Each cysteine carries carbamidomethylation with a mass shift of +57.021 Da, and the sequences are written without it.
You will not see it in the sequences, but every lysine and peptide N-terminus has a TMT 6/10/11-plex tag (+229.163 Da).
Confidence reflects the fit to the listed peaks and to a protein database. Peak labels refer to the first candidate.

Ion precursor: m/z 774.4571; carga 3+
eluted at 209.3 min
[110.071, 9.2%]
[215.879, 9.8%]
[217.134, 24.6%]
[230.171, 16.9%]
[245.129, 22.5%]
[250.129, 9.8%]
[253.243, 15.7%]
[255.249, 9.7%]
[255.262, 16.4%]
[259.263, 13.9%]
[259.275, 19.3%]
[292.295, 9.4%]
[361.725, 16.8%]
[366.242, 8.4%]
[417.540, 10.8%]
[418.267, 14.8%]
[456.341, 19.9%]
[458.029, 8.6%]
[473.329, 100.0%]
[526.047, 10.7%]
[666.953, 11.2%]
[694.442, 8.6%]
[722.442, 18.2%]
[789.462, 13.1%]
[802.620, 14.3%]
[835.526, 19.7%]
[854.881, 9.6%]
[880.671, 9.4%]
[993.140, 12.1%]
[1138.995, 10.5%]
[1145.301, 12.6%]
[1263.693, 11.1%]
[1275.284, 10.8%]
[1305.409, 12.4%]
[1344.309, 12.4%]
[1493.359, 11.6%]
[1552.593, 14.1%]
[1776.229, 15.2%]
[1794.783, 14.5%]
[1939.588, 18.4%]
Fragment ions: imm H at 110.071; tag ion at 230.171; b4++ at 361.725; b5++ at 418.267; b2 at 456.341; y2 at 473.329; a4 at 694.442; b4 at 722.442; b5 at 835.526
What it could be:
#1 LLHELVEEALEPFVPK [90%]
Mass error: +2.0 ppm
Protein: Delta-1-pyrroline-5-carboxylate synthase (MGAL_10B091555, A0A8B6DT57)
Protein positions: 517-532
Taxon: Mytilus galloprovincialis
Stretches of unproven order: L1-L2, H3-E4, V6-V14, P15-K16

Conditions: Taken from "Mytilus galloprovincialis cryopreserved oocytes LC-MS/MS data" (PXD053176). The sample was sourced from Mytilus galloprovincialis. Recorded for this sample: material: oocytes; multiplexed conditions: seawater control, DMSO 1.5 M, ethylene glycol 1.5 M, each cryoprotectant with flash freezing or monitored slow freezing; fraction: 5. Digestion: trypsin. MS used: LTQ Orbitrap Elite.